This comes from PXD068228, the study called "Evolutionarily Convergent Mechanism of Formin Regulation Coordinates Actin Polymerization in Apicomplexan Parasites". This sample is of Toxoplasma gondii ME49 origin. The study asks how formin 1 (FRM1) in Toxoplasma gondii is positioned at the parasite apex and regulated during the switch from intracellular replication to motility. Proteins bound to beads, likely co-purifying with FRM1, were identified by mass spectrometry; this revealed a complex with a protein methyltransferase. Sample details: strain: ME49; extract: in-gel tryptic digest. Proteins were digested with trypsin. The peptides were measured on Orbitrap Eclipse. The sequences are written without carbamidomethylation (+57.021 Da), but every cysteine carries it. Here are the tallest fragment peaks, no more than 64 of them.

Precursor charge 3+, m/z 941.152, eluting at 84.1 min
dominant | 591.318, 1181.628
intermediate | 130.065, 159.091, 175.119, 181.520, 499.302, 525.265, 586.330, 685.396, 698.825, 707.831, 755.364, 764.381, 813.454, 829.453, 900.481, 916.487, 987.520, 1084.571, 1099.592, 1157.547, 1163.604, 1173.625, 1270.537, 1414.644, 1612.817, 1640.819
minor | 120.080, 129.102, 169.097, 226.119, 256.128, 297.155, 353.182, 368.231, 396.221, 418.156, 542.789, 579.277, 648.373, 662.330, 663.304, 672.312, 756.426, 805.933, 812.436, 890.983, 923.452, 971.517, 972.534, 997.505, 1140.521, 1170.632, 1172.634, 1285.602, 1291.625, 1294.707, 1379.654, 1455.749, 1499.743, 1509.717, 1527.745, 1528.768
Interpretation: QEAASRPGSICWALLPPASPAASVATGR
P(correct): 90%
Lower-ranked matches: none
Elemental formula: C122H197N37O38S | Monoisotopic mass: 2820.4341 Da | Cleavages seen: 11 of 27 | Protein: Transcription elongation factor SPT6 (SPT6, S8ESH5) | Taxon: Toxoplasma gondii | Residues the ladder does not order: Q1-I10, P20-G27
Peak assignments: {"159.091": "immonium W", "169.097": "int. PA", "175.119": "y1", "256.128": "int. PAS", "353.182": "int. PPAS", "418.156": "int. CWA", "542.789": "y12^2", "579.277": "b11^2", "591.318": "y13^2", "663.304": "b12-H2O^2", "672.312": "b12^2", "698.825": "b13-H2O^2", "707.831": "b13^2", "755.364": "b14-H2O^2", "764.381": "b14^2", "812.436": "y9-NH3", "829.453": "y9", "916.487": "y10", "987.520": "y11", "997.505": "b10", "1084.571": "y12", "1140.521": "b11-NH3", "1157.547": "b11", "1163.604": "y13-H2O", "1181.628": "y13", "1294.707": "y14", "1414.644": "b13", "1499.743": "a14", "1509.717": "b14-H2O", "1527.745": "b14", "1612.817": "a15", "1640.819": "b15"}